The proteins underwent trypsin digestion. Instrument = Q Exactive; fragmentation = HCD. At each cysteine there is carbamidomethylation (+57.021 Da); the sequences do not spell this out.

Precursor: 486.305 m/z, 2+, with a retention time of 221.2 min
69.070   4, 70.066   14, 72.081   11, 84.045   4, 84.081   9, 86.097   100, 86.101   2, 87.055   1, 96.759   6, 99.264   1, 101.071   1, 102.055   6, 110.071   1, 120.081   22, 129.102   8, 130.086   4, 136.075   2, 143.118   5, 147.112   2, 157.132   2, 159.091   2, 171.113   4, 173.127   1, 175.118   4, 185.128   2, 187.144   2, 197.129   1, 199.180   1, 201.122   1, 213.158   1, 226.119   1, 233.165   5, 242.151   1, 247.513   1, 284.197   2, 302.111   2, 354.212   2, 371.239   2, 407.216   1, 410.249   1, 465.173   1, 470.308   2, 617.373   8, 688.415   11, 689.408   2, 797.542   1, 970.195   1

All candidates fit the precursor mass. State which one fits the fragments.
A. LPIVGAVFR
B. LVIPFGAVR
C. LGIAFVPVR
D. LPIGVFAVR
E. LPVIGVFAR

It is C, LGIAFVPVR. Matched b and y ions: 1 for A, 2 for B, 7 for C, 1 for D and 1 for E.

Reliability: 99%
Explained peaks: 70.066 P immonium, 72.081 V immonium, 86.097 L/I immonium, 120.081 F immonium, 143.118 a2, 157.132 internal IA-CO, 171.113 b2, 175.118 y1, 185.128 internal IA, 197.129 internal VP, 242.151 internal GIA, 284.197 b3, 354.212 y3-NH3, 371.239 y3, 470.308 y4, 617.373 y5, 688.415 y6